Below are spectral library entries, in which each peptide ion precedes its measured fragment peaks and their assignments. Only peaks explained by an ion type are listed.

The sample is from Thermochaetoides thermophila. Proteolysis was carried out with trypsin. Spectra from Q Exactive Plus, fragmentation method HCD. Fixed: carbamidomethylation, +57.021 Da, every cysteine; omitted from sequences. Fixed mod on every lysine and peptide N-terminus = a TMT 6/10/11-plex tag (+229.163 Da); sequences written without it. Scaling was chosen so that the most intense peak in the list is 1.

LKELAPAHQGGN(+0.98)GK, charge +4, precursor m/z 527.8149
m=110.07;h=0.562 [immonium H]
m=230.17;h=0.199 [whole tag]
m=376.28;h=0.109 [y1]
m=415.28;h=0.090 [b3++]
m=433.30;h=0.311 [y2]
m=464.24;h=0.078 [y7++]
m=471.82;h=0.097 [b4++]
m=482.97;h=0.177 [b9+++]
m=507.34;h=0.393 [b5++]
m=523.31;h=0.082 [p-H2O++++]
m=523.56;h=0.372 [p-NH3++++]
m=523.81;h=0.274 [p-NH3++++ 13C]
m=548.32;h=0.080 [y3]
m=555.87;h=0.177 [b6++]
m=591.39;h=1.000 [b7++]
m=605.34;h=0.156 [y4]
m=659.92;h=0.243 [b8++]
m=662.37;h=0.703 [y5]
m=773.40;h=0.128 [y6-NH3]
m=790.42;h=0.153 [y6]
m=1181.76;h=0.079 [b7]
Confidence: very strong, 99%

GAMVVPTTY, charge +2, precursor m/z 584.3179
m=136.08;h=0.076 [immonium Y]
m=171.11;h=0.074 [internal PT-CO]
m=181.10;h=0.133 [internal PT-H2O]
m=182.08;h=0.106 [y1]
m=185.09;h=0.041 [internal TT-H2O]
m=199.11;h=0.091 [internal PT]
m=203.10;h=0.044 [internal TT]
m=230.17;h=0.103 [whole tag]
m=265.12;h=0.096 [y2-H2O]
m=282.14;h=0.143 [internal PTT-H2O]
m=283.13;h=0.190 [y2]
m=300.15;h=0.031 [internal PTT]
m=358.23;h=0.058 [b2]
m=384.18;h=0.021 [y3]
m=461.27;h=0.031 [a3]
m=481.23;h=0.115 [y4]
m=489.27;h=0.312 [b3]
m=560.34;h=0.148 [a4]
m=588.34;h=1.000 [b4]
m=659.41;h=0.118 [a5]
m=687.40;h=0.942 [b5]
m=867.49;h=0.051 [b7-H2O]
m=885.51;h=0.049 [b7]
Confidence: very strong, 99%

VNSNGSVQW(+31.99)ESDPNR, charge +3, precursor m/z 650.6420
m=101.07;h=0.068 [immonium Q]
m=175.12;h=0.088 [y1]
m=329.24;h=0.066 [b1]
m=369.19;h=0.111 [y3-NH3]
m=386.21;h=1.000 [y3]
m=443.28;h=0.100 [b2]
m=501.24;h=0.061 [y4]
m=530.31;h=0.063 [b3]
m=588.27;h=0.231 [y5]
m=644.35;h=0.113 [b4]
m=699.30;h=0.067 [y6-H2O]
m=701.38;h=0.219 [b5]
m=717.31;h=0.510 [y6]
m=760.41;h=0.151 [a6]
m=770.40;h=0.392 [b6-H2O]
m=788.41;h=0.682 [b6]
m=859.48;h=0.147 [a7]
m=869.46;h=0.088 [b7-H2O]
m=887.48;h=0.361 [b7]
m=917.37;h=0.128 [y7-H2O]
m=935.38;h=0.295 [y7]
m=1015.53;h=0.180 [b8]
m=1045.43;h=0.072 [y8-H2O]
m=1046.42;h=0.113 [y8-NH3]
m=1063.44;h=0.130 [y8]
Confidence: strong, 90%